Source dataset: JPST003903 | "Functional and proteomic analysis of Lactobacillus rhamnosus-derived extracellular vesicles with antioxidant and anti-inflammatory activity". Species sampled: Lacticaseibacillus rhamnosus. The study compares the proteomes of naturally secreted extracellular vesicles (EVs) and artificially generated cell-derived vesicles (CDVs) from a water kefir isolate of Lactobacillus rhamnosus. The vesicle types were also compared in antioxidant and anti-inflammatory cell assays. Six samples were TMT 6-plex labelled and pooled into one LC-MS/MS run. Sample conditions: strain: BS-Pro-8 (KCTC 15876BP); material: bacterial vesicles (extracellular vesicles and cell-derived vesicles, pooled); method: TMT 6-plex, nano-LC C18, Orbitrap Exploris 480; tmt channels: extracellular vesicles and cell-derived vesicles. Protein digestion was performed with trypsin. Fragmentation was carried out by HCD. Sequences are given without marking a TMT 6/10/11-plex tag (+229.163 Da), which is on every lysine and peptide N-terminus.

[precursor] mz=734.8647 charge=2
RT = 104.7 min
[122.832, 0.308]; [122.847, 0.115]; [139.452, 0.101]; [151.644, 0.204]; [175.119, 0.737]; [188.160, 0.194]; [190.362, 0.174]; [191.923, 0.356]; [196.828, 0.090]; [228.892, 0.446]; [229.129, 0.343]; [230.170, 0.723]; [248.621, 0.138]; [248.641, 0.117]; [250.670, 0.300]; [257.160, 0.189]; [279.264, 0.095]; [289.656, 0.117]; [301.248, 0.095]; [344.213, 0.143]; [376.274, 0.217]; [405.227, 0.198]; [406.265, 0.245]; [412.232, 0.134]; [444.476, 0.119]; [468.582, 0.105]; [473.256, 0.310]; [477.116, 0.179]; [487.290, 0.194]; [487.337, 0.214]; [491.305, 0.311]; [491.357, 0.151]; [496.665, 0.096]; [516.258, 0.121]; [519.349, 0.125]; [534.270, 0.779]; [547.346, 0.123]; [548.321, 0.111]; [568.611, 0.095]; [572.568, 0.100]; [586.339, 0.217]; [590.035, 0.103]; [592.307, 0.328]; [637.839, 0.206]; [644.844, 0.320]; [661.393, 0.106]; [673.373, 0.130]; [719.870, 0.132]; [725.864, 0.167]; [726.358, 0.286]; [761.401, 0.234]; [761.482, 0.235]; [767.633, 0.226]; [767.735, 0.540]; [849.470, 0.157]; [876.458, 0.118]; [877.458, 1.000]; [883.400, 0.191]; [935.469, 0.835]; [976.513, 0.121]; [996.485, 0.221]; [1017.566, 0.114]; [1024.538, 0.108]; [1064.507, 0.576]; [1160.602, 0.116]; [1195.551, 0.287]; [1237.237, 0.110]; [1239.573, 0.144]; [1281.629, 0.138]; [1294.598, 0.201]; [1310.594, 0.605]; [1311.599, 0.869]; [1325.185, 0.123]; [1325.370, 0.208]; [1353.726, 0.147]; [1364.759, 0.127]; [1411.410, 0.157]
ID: NELSFDEMVR (confidence 0.90)
Modified residues: only the fixed ones; Monoisotopic mass: 1467.7231 Da; Intensity explained: 32%; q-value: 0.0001; Measured neutral mass: 1467.715 Da
Annotation:
175.12: y1
230.17: intact tag
257.16: y2-NH3
344.21: b1
405.23: y3
473.26: b2
516.26: y4-H2O
534.27: y4
586.34: b3
673.37: b4
725.86: parent-H2O++
726.36: parent-NH3++
883.40: y7
935.47: b6
996.49: y8
1064.51: b7
1195.55: b8